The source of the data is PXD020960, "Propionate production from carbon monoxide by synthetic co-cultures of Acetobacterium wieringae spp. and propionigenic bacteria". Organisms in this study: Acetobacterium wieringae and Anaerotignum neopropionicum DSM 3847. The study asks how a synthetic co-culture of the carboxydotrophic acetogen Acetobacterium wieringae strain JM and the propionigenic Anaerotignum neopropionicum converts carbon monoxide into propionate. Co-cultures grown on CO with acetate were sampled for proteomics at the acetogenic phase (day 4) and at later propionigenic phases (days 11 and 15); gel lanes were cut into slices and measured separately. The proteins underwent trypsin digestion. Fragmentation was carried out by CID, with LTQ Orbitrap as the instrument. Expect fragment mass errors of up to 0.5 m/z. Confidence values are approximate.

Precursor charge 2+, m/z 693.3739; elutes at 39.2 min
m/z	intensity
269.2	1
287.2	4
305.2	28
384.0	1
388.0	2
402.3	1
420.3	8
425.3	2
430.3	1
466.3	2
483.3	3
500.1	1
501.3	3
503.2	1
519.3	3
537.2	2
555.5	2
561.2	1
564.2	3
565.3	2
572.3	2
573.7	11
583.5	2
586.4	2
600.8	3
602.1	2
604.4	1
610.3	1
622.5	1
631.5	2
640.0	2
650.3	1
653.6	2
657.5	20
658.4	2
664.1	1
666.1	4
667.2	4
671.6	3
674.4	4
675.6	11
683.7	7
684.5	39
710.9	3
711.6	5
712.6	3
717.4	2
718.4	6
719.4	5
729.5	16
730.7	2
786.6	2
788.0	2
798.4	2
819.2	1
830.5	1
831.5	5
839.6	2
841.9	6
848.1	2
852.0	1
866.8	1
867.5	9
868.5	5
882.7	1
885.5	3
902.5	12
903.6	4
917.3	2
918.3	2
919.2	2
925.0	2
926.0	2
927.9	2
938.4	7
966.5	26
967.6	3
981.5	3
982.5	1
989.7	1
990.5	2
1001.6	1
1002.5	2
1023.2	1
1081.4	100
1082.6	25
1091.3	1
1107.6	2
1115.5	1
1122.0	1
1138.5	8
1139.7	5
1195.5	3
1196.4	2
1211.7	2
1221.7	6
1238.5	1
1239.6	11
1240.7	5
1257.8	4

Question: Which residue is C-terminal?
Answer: Lysine (K)

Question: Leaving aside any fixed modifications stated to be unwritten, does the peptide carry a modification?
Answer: The answer is yes: cyclisation to pyroglutamate on the N-terminus.

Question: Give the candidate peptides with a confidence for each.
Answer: [Gln->pyro-Glu]-QEFLRPLVDGTK, almost certain

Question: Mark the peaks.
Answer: 287.2 y3-H2O, 305.2 y3, 420.3 y4, 483.3 b4-H2O, 519.3 y5, 573.7 y10^2, 657.5 b5, 658.4 b5 isotope, 684.5 prec-H2O^2, 729.5 y7, 730.7 y7 isotope, 839.6 a7, 867.5 b7, 885.5 y8, 966.5 b8, 967.6 b8 isotope, 1081.4 b9, 1082.6 b9 isotope, 1138.5 b10, 1139.7 b10 isotope, 1221.7 b11-H2O, 1239.6 b11, 1240.7 b11 isotope, 1257.8 y11-NH3

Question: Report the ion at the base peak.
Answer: m/z: 1081.4 | Ion: b9 | Description: the first 9 residues (QEFLRPLVD), charge 1+

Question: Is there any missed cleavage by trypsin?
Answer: No, none.

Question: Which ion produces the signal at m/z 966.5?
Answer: The ion b8 accounts for m/z 966.5: the first 8 residues (QEFLRPLV), charge 1+.

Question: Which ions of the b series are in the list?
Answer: b5, b7, b8, b9, b10 and b11.